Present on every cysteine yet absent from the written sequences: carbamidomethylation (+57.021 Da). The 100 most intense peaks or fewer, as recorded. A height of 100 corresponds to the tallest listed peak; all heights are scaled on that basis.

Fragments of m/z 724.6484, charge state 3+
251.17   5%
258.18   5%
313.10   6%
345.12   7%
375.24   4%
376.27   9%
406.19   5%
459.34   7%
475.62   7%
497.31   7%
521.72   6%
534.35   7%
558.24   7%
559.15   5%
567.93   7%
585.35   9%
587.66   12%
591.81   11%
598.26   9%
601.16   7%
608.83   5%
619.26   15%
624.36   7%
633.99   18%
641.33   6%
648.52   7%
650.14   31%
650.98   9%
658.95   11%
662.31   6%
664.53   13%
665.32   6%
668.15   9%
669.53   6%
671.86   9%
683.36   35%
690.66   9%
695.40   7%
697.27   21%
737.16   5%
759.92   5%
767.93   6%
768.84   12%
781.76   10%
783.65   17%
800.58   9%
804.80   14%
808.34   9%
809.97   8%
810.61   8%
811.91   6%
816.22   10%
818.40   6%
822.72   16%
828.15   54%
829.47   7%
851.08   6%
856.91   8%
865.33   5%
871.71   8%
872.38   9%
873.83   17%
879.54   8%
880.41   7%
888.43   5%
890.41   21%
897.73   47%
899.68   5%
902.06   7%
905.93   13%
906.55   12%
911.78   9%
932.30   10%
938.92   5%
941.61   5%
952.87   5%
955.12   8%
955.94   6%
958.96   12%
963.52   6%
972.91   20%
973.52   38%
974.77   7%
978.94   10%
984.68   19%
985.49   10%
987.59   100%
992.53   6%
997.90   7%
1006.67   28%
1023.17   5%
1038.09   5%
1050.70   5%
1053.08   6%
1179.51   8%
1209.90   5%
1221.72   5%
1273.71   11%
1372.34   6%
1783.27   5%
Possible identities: {"[+27.9949]-WYQMGIVSWGEGCDRDGK": 0.35, "another sequence or form": 0.65}
Peak assignments: 619.26 b(4)-H2O or b(10)^2 | 633.99 y(11)^2 | 683.36 y(12)^2 or b(11)^2 | 768.84 y(14)^2 | 888.43 b(7)-H2O | 897.73 y(16)^2 | 906.55 b(7)

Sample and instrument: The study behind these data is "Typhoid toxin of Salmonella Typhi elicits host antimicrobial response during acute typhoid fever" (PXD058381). The biological source of the sample is Homo sapiens. Sample conditions: material: blood plasma, immunodepleted of 14 abundant proteins. The protein sample was treated with trypsin for digestion. Tandem mass spectra were obtained on LTQ Orbitrap Elite by means of CID fragmentation. Fragment tolerance: 0.5 m/z.